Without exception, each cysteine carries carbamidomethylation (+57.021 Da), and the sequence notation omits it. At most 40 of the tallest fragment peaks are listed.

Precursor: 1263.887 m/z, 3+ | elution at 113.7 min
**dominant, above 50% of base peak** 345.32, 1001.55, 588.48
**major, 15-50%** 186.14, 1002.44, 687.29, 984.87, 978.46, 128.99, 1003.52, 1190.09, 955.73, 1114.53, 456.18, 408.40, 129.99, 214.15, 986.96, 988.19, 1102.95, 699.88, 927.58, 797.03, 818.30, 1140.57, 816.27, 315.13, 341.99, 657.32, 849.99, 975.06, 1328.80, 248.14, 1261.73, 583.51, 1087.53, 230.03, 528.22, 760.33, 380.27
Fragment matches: 248.14 y2 +TK; 345.32 y3 +P; 588.48 y5 +NE; 687.29 y6 +V; 408.40 y7^2 +Q; 1001.55 y9 +GE; 1114.53 y10 +L; 1261.73 y11 +F; 214.15 b2 +NV; 528.22 b5 +KGE; 657.32 b6 +E; 1087.53 b10; 128.99 y1-H2O; 456.18 y4-H2O; 927.58 y8-NH3; 186.14 a2; 1002.44 y9 M+1
Likeliest peptide: NVKGEEDADEEETAEGQTNSIS[Phospho]DFLGEQVNEPTK [35%]; NVKGEEDADEEETAEGQTNS[Phospho]ISDFLGEQVNEPTK [30%]; NVKGEEDADEEET[Phospho]AEGQTNSISDFLGEQVNEPTK [10%]; NVKGEEDADEEETAEGQT[Phospho]NSISDFLGEQVNEPTK [10%]
Measured neutral mass: 3788.639 Da

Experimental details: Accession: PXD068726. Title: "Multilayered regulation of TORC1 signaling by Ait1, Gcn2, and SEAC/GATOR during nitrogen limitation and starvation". Sample species: Saccharomyces cerevisiae. The study examines how the TORC1 regulators Ait1, Gcn2 and SEAC/GATOR tune TORC1 signalling in budding yeast as cells shift from glutamine to proline medium and then to complete nitrogen starvation. Phosphoproteomics, with total protein measured from the enrichment flow-through, is compared across mutant strains and nitrogen conditions. Digestion protease: trypsin. Analysis was carried out on Orbitrap Fusion Lumos. Low-resolution MS/MS; allow 0.5 m/z on fragment masses.